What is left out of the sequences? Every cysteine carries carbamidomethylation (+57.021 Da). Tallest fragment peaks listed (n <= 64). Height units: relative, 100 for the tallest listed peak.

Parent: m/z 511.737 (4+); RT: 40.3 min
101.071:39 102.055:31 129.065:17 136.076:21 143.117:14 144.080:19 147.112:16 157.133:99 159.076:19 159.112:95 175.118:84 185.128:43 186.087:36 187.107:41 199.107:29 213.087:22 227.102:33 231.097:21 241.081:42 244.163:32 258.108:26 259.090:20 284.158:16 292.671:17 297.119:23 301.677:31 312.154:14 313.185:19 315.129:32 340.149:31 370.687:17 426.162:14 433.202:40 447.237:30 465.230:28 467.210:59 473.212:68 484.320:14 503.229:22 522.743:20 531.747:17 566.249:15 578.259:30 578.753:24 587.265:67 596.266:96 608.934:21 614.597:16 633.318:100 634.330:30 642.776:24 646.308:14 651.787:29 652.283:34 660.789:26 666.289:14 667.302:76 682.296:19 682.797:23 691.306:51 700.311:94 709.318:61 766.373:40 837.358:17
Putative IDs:
  ALQEGQPEEDETDDRRR [99%]
Modifications: none | Matched intensity: 44% | Backbone bonds with an ion: 9 of 16 | Observed mass: 2042.919 Da | Residues the ladder does not order: A1-L2, E4-Q6, D10-D13
Fragment assignments:
101.071 39 imm Q
102.055 31 imm E
129.065 17 none
136.076 21 none
143.117 14 none
144.080 19 none
147.112 16 none
157.133 99 a2
159.076 19 none
159.112 95 none
175.118 84 y1
185.128 43 b2
186.087 36 none
187.107 41 none
199.107 29 none
213.087 22 none
227.102 33 none
231.097 21 none
241.081 42 none
244.163 32 y3++
258.108 26 none
259.090 20 none
284.158 16 none
292.671 17 y4-H2O++
297.119 23 int(QEG-H2O)
301.677 31 y4++
312.154 14 none
313.185 19 b3
315.129 32 int(QEG)
340.149 31 none
370.687 17 none
426.162 14 none
433.202 40 none
447.237 30 none
465.230 28 y7-H2O++
467.210 59 none
473.212 68 y11+++
484.320 14 none
503.229 22 none
522.743 20 y8-H2O++
531.747 17 y8++
566.249 15 none
578.259 30 none
578.753 24 none
587.265 67 y9-H2O++
596.266 96 y9++
608.934 21 none
614.597 16 none
633.318 100 none
634.330 30 none
642.776 24 none
646.308 14 none
651.787 29 y10-H2O++
652.283 34 y10-H2O++ isotope
660.789 26 y10++
666.289 14 none
667.302 76 none
682.296 19 none
682.797 23 none
691.306 51 none
700.311 94 y11-H2O++
709.318 61 y11++
766.373 40 none
837.358 17 none

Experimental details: Sample source (organism): Homo sapiens. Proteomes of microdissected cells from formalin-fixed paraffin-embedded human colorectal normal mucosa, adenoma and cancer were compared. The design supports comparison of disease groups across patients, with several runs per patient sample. The sample: material: colorectal tissue, microdissected cells (FFPE); clinical group: cancer. Peptides were generated by digestion with trypsin. Which fragmentation method? HCD.